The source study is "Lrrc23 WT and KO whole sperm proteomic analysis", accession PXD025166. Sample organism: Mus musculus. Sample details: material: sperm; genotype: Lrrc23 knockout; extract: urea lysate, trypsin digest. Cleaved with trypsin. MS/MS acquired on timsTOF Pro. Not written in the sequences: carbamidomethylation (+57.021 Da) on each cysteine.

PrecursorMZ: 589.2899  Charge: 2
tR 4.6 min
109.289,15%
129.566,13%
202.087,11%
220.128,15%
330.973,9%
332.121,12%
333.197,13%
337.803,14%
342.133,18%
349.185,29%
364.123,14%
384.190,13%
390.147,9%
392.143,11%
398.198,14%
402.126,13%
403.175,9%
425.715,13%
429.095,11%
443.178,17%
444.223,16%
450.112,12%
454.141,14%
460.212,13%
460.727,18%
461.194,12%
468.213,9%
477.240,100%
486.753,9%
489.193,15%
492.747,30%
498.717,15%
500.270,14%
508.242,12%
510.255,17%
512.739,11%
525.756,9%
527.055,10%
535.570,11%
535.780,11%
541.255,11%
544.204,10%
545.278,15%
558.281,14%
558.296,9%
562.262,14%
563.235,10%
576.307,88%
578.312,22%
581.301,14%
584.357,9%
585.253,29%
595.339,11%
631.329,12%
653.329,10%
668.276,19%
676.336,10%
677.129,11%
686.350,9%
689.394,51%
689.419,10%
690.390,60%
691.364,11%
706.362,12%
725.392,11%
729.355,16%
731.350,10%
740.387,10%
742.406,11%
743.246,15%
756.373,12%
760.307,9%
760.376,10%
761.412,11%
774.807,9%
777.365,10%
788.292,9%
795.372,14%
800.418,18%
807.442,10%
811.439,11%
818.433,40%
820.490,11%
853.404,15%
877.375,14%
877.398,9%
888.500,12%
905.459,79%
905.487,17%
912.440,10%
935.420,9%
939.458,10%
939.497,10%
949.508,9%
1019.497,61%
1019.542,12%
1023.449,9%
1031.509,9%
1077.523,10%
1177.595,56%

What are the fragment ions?
349.185: y3 +SSR, 477.240: y4 +Q, 576.307: y5 +V, 689.394: y6 +L, 818.433: y7 +E, 905.459: y8 +S, 1019.497: y9 +N, 510.255: y9^2, 489.193: b5, 460.212: y4-17, 558.296: y5-18, 800.418: y7-18, 585.253: b6-17, 461.194: a5

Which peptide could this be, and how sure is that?
ASNSELVQSSR (high)